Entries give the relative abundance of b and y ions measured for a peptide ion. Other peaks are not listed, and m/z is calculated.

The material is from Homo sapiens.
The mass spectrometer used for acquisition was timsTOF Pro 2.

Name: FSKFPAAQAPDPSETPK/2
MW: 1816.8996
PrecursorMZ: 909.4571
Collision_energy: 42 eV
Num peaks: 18
244.166 569 y2
345.213 414 y3
363.203 357 b3
510.271 626 b4
607.324 569 b5
658.341 999 y6
678.361 238 b6
749.398 357 b7
773.368 352 y7
870.420 305 y8
877.457 326 b8
941.457 119 y9
948.494 357 b9
1140.553 368 y11
1160.573 181 b11
1257.626 305 b12
1308.643 248 y13
1455.711 171 y14

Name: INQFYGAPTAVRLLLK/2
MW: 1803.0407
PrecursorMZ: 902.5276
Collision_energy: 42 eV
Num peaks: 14
356.193 982 b3
503.261 838 b4
642.466 652 y5
723.346 754 b6
741.535 999 y6
794.383 821 b7
913.619 779 y8
1010.672 931 y9
1081.709 669 y10
1138.731 567 y11
1301.794 999 y12
1318.690 220 b12
1448.862 610 y13
1657.942 313 b15

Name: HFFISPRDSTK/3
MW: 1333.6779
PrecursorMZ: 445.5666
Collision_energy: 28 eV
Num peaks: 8
432.203 549 b3
450.219 688 y4
500.754 999 b8++
545.287 835 b4
703.373 663 y6
790.405 385 y7
903.489 508 y8
1050.558 188 y9

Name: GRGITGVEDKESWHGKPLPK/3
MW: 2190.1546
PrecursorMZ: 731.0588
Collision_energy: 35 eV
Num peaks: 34
244.166 999 y2
357.250 294 y3
388.742 404 y7++
454.302 428 y4
481.782 465 y8++
485.283 493 b5
525.298 253 y9++
571.794 228 b11++
582.397 175 y5
589.819 322 y10++
615.310 440 b12++
639.419 722 y6
641.373 775 b7
653.867 473 y11++
708.349 762 b13++
711.380 538 y12++
770.416 253 b8
776.478 330 y7
776.879 563 b14++
805.390 469 b15++
869.437 408 b16++
885.442 709 b9
904.471 493 y16++
961.013 302 y17++
962.557 322 y8
974.505 416 b18++
989.523 86 y18++
1013.537 444 b10
1049.589 232 y9
1142.580 192 b11
1178.632 281 y10
1415.691 261 b13
1421.754 351 y12
1550.796 45 y13